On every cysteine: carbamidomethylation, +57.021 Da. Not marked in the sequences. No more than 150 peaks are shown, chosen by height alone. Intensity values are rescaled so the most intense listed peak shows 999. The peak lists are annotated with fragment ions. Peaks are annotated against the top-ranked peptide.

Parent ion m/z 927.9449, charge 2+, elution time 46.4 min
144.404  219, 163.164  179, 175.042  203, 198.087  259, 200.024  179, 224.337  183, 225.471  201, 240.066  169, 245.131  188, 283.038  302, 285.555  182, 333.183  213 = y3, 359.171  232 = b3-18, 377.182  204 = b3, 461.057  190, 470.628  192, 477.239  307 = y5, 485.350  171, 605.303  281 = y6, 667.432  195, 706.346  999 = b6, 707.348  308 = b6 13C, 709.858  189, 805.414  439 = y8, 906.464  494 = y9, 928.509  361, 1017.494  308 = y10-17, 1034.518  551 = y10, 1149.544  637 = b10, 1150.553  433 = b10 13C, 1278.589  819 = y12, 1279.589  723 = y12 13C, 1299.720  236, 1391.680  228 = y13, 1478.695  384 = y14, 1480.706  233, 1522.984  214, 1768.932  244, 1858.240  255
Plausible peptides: {"FTQSLEDQTVTQGSSAR": "99%"}
Formula: C76H123N23O31 | Cleavages seen: 11 of 16 | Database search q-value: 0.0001 | Protein: Myosin, light chain kinase 5 (mylk5, A0A671XSJ6) | Location: 779-795

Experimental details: The sample was obtained from Sparus aurata. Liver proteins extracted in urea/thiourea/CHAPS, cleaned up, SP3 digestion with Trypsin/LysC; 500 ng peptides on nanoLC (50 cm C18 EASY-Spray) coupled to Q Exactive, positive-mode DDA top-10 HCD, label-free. Experimental condition: material: liver; trial: net handling; time: 45 days. The digesting enzyme was trypsin. Which instrument? Q Exactive.